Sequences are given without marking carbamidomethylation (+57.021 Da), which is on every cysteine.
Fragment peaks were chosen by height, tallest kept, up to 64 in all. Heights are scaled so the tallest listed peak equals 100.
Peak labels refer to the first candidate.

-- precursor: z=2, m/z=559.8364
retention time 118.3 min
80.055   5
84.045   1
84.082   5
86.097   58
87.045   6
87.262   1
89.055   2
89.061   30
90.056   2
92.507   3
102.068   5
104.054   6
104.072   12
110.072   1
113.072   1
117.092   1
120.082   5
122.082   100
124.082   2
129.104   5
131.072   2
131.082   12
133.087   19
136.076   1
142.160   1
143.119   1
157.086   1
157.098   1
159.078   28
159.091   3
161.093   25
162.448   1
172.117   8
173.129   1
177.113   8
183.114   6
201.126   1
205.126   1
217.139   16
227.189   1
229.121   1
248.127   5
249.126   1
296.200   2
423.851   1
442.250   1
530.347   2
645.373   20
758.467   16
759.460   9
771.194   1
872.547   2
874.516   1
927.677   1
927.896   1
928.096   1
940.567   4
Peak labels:
86.097 → immonium L/I
90.056 → y1
120.082 → immonium F
161.093 → y2
248.127 → y3
530.347 → b4
645.373 → b5
758.467 → b6
940.567 → b8-H2O
Peptide candidates:
1. RLFLDLLSAA (99%)
Monoisotopic mass: 1117.6495 Da | Error: +7.8 ppm | Bond coverage: 6 of 9 | Peptide ends: one end was not made by the enzyme | Order not shown by the fragments: R1-L4

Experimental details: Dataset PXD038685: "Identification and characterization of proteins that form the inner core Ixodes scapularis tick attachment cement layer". The study covers Ixodes scapularis and Oryctolagus cuniculus. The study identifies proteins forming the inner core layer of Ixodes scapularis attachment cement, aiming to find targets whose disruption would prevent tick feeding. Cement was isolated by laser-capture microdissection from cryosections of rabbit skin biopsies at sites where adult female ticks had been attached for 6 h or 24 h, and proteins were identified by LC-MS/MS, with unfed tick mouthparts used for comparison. Sample conditions: extract: urea protein extract, trypsin digest. Proteins were subjected to digestion with trypsin. The instrument used was Q Exactive HF.